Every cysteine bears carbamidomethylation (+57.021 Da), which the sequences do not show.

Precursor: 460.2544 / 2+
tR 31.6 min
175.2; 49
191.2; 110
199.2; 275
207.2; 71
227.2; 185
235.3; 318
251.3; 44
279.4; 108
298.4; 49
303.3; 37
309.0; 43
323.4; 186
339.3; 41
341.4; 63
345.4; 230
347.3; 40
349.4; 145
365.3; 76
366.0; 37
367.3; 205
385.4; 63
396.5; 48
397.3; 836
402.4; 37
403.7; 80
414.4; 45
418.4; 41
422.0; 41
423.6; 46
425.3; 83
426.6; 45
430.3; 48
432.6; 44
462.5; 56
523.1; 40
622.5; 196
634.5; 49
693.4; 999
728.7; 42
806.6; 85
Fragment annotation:
m/z 175.2: y1
m/z 349.4: y3
m/z 462.5: y4
m/z 622.5: y5
m/z 693.4: y6
m/z 347.3: y6²⁺
m/z 806.6: y7
m/z 227.2: b2
m/z 298.4: b3
m/z 199.2: a2
Best hit: ILACISSR, probability 99%
Formula: C38H70N12O12S
Mass error: -1.6 ppm
Explained intensity: 40%
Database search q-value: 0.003
From protein: Small ribosomal subunit protein eS8 (RpS8, Q8MLY8)
Position in protein: 173-180
Measured neutral mass: 918.494 Da
Residues whose order the peaks leave open: none

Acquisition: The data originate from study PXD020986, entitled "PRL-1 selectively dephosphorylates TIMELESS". organism=Drosophila melanogaster. Peptides were generated by digestion with trypsin. Acquisition details: instrument LTQ Orbitrap Elite, fragmentation CID. The fragment scans are low resolution (about ±0.5 m/z).